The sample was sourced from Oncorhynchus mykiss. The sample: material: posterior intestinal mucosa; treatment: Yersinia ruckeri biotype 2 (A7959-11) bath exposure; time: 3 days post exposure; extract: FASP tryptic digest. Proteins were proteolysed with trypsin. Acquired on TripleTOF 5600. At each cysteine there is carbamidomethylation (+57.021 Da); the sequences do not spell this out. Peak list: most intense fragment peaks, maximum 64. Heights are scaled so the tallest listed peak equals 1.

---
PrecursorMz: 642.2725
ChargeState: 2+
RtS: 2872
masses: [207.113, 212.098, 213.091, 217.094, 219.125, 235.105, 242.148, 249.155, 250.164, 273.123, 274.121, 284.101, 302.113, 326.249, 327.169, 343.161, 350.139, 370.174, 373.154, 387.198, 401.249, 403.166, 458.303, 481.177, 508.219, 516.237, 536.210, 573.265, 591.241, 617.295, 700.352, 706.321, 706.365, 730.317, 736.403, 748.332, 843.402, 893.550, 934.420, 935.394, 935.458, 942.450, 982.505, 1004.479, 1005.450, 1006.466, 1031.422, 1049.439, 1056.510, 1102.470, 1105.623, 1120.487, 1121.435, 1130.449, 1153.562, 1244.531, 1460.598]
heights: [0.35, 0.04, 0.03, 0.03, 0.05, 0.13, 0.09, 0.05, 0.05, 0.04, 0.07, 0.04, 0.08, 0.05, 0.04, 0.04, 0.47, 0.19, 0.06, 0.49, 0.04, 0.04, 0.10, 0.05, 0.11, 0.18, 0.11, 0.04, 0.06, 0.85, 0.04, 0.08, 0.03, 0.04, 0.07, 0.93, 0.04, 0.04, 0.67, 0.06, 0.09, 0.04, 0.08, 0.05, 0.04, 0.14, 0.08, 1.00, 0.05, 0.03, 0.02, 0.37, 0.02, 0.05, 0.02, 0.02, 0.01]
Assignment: YADWMTEPDR (99%)
Mods: none
Precursor mass error: +1.3 ppm
Share of listed intensity explained: 78%
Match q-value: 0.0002
Precursor neutral mass: 1282.530 Da
Order not fixed by the main ion series: P8-R10
Assignments: 387.198 -> y3+, 516.237 -> y4+, 617.295 -> y5+, 748.332 -> y6+, 934.420 -> y7+, 1049.439 -> y8+, 1120.487 -> y9+, 235.105 -> b2+, 350.139 -> b3+, 536.210 -> b4+, 273.123 -> y2-NH3+, 370.174 -> y3-NH3+, 730.317 -> y6-H2O+, 1031.422 -> y8-H2O+, 1102.470 -> y9-H2O+, 217.094 -> b2-H2O+, 207.113 -> a2+, 508.219 -> a4+, 274.121 -> internal DW-CO, 302.113 -> internal DW, 373.154 -> internal ADW